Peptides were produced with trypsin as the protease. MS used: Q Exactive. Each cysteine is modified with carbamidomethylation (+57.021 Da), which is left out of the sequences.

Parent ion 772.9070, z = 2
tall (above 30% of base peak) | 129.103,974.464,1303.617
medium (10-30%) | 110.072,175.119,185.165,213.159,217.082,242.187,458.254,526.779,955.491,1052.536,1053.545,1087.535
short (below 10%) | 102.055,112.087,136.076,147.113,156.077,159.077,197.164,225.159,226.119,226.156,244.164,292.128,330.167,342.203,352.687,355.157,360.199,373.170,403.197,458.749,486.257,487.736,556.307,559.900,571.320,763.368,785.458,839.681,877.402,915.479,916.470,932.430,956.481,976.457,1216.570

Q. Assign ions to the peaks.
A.
| m/z | ion |
|---|---|
| 175.12 | y_1 +R |
| 360.20 | y_3 +NA |
| 763.37 | y_7 |
| 877.40 | y_8 +N |
| 974.46 | y_9 +P |
| 487.74 | y_9++ |
| 1087.54 | y_10 +L |
| 1216.57 | y_11 +E |
| 1303.62 | y_12 +S |
| 242.19 | b_2 +IK |
| 458.25 | b_4 +SE |
| 225.16 | b_2-NH3 |
| 330.17 | int(SEL) |
| 102.06 | immonium E |
| 112.09 | immonium R-NH3 |

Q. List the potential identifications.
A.
* IKSELPNSSQTNAR [secure]

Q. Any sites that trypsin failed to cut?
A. Uncut after K2; total 1.

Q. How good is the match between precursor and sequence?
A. Against the calculated m/z of 772.9050, the error is +2.6 ppm.